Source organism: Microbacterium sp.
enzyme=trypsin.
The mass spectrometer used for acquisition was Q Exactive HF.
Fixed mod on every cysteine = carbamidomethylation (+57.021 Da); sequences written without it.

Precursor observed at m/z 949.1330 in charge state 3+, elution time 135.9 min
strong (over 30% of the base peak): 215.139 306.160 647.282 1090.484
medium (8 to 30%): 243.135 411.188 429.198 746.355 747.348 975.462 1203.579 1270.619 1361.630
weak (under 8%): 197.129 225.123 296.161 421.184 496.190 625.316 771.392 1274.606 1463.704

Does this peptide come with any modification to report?
No.

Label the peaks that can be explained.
[(306.160, "y2 +MR"), (421.184, "y3 +D"), (647.282, "y5 +PE"), (746.355, "y6 +V"), (975.462, "y8 +TQ"), (1090.484, "y9 +D"), (1203.579, "y10 +L"), (1274.606, "y11 +A"), (1361.630, "y12 +S"), (243.135, "b2 +EI"), (429.198, "b4 +AD"), (625.316, "b6 +PV"), (1270.619, "b13"), (225.123, "b2-H2O"), (296.161, "b3-H2O"), (411.188, "b4-H2O"), (215.139, "a2"), (197.129, "int. PV")]

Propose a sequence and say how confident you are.
EIADPVSTSIADALTSALDTQVPEDMR
Assignment confidence: 99%

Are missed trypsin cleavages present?
Zero.

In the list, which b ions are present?
b2, b4, b6 and b13.

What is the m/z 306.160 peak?
The peak at m/z 306.160 is y2: the last 2 residues (MR), charge 1+.